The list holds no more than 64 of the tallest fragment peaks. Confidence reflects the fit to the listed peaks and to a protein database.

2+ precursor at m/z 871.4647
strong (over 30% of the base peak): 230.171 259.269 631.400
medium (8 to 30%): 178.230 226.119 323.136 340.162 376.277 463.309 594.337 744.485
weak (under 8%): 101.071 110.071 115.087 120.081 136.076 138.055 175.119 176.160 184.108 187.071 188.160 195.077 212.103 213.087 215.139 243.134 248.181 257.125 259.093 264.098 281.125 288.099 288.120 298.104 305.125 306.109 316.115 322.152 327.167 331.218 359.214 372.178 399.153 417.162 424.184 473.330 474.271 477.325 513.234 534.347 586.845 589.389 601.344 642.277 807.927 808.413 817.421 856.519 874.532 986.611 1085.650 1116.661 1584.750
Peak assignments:
631.400  y4
230.171  tag ion
376.277  y1
463.309  y2
744.485  y5
323.136  b3-17
340.162  b3
534.347  y3
195.077  b2-17
101.071  imm Q
316.115  int(GEE)
986.611  y7
322.152  b3-18
212.103  b2
327.167  int(PQT)
184.108  a2
288.120  int(TGE)
417.162  int(TGEE)
513.234  int(PQTGE)
424.184  b4-17
642.277  int(PQTGEE)
298.104  int(GEE-18)
372.178  int(EEI)
Candidate sequences: {"NPQTGEEIEIPASK[TMT6plex]": "99%"}
Formula: C72[13C]4H125N18[15N]O27 | Matched intensity: 51% | Cleavages seen: 8 of 13 | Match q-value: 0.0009 | From protein: DNA-binding protein HU 1 (hbs, P08821) | Residues: 62-75 | Precursor neutral mass: 1740.915 Da | Order not shown by the fragments: N1-P2, T4-E7, I8-E9

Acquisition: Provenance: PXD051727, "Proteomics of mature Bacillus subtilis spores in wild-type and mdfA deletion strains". The sample was obtained from Bacillus subtilis PY79. The sample: strain: PY79; material: mature spores; extract: high pH reversed-phase peptide fraction; fraction: 1. Proteins were digested with trypsin. Acquisition instrument: Orbitrap Fusion.